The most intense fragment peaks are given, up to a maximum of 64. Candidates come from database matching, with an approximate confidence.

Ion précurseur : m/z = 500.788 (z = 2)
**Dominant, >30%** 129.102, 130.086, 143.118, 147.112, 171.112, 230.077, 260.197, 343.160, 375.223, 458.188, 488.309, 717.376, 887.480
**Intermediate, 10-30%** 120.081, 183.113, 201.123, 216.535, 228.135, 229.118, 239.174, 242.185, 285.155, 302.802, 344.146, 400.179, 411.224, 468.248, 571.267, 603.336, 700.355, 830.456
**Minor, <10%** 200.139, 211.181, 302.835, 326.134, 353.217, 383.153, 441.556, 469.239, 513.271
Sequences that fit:
#1 LGLNDLDLK (confident)
PTMs: none | Matched intensity: 84% | Bonds covered: 8 of 8 | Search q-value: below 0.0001 | From protein: Outer membrane protein W (ompW, B4EWI0) | Position in protein: 142-150 | Organism: Proteus mirabilis | Precursor neutral mass: 999.561 Da
Assignments: 129.102 y1-18 | 130.086 y1-17 | 143.118 a2 | 147.112 y1 | 171.112 b2 | 200.139 int. LN-28 | 201.123 int. DL-28 | 228.135 int. LN | 229.118 int. DL | 230.077 int. ND | 242.185 y2-18 | 260.197 y2 | 285.155 int. GLN | 343.160 int. LND | 344.146 int. DLD | 375.223 y3 | 400.179 int. GLND | 458.188 int. NDLD | 488.309 y4 | 513.271 b5 | 603.336 y5 | 700.355 y6-17 | 717.376 y6 | 830.456 y7 | 887.480 y8

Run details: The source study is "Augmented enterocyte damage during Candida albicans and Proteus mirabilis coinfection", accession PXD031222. Organisms in this study: Candida albicans and Proteus mirabilis HI4320. Recorded for this sample: strain: HI4320; medium: KBM cell culture medium; treatment: none (unconditioned medium); time: 5 h. Enzymatic digestion was performed using trypsin. These spectra were measured on Q Exactive HF.